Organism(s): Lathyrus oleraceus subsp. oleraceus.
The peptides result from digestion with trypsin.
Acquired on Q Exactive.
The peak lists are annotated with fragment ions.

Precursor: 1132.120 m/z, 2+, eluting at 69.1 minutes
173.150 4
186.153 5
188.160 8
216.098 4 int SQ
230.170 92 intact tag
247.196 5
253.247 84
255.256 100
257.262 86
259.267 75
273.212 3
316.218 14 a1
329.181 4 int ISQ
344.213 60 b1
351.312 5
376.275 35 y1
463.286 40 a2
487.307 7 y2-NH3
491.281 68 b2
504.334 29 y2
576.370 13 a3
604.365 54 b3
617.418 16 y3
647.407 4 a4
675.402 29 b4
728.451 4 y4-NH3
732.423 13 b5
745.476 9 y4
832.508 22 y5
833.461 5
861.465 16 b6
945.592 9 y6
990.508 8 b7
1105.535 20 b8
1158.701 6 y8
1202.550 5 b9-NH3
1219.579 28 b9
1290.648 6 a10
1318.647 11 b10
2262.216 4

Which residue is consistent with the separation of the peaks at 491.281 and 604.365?
The gap is 113.084, which matches leucine or isoleucine (L/I), residue mass 113.084.

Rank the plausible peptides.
{"(+229.16)-NFLAGEEDNVISQIQK(+229.16)": "99%"}

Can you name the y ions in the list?
y1, y2, y3, y4, y5, y6 and y8.

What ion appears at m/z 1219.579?
The peak at m/z 1219.579 belongs to b9, i.e. the first 9 residues (NFLAGEEDN), charge 1+.